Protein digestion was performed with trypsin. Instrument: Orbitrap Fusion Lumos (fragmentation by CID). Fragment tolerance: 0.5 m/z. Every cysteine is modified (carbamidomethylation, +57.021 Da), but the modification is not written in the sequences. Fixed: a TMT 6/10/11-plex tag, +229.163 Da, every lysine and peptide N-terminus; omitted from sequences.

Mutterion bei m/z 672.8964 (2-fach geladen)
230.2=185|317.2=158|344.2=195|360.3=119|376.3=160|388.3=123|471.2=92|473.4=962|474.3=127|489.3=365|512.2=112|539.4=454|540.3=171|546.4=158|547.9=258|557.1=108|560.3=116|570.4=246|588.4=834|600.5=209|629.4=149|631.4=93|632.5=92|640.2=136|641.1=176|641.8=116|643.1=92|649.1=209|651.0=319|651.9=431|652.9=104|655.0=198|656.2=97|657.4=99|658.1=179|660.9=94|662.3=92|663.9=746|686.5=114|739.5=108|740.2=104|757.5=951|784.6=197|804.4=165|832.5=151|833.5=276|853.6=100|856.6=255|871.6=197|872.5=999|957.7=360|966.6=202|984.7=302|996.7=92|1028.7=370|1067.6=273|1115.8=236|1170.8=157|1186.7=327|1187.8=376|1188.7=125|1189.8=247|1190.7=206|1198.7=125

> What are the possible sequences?
SATVPVSIWR
How sure: 0.99
Other contenders: n/a

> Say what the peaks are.
y3 474.3
y6 757.5
y7 856.6
y8 957.7
y9 1028.7
b1 317.2
b2 388.3
b3 489.3
b4 588.4
b6 784.6
b7 871.6
b8 984.7
b9 1170.8
y6-H2O 739.5
b4-H2O 570.4
b7-H2O 853.6
b8-H2O 966.6
a2 360.3
a4 560.3
precursor-H2O^2 663.9

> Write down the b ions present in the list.
b1, b2, b3, b4, b6, b7, b8 and b9.

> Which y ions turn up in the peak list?
y3, y6, y7, y8 and y9.

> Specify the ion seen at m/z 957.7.
That's y8 at m/z 957.7, in other words the last 8 residues (TVPVSIWR), charge 1+.

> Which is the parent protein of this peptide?
Meckelin (TMEM67, Q5HYA8), residues 660 to 669.